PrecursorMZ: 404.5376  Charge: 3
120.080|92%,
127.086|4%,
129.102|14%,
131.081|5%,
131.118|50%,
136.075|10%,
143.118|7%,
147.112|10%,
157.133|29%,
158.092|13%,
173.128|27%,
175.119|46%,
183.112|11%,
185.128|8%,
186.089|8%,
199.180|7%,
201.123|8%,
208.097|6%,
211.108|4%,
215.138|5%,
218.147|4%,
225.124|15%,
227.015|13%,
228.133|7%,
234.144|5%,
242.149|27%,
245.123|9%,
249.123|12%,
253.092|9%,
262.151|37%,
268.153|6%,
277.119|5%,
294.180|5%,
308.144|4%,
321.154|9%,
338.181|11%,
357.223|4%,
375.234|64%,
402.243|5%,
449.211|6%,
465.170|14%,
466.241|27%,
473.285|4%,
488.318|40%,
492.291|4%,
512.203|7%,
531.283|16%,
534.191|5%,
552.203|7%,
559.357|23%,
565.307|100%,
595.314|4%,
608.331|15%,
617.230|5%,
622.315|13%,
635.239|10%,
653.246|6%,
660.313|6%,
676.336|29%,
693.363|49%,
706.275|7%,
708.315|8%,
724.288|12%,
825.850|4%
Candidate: PDHDSTALLSR - secure, 99%
PTMs: none | Calculated monoisotopic mass: 1210.5942 Da | Error: -2.7 ppm | Explained intensity: 29% | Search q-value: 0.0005 | Organism: Homo sapiens | Neutral mass: 1210.591 Da
Annotation:
mz,ion
175.119,y1
262.151,y2
375.234,y3
488.318,y4
559.357,y5
465.170,b4
552.203,b5
653.246,b6
724.288,b7
158.092,y1-NH3
245.123,y2-NH3
357.223,y3-H2O
534.191,b5-H2O
635.239,b6-H2O
706.275,b7-H2O

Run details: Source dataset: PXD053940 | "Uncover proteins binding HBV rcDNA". The sample was obtained from Homo sapiens. Sample conditions: strain: HepG2-NTCP-K7; material: cell extract; time: 5 min; extract: streptavidin bead pull-down, urea elution. Digestion protease: trypsin. Spectra from Orbitrap Exploris 480, fragmentation method HCD.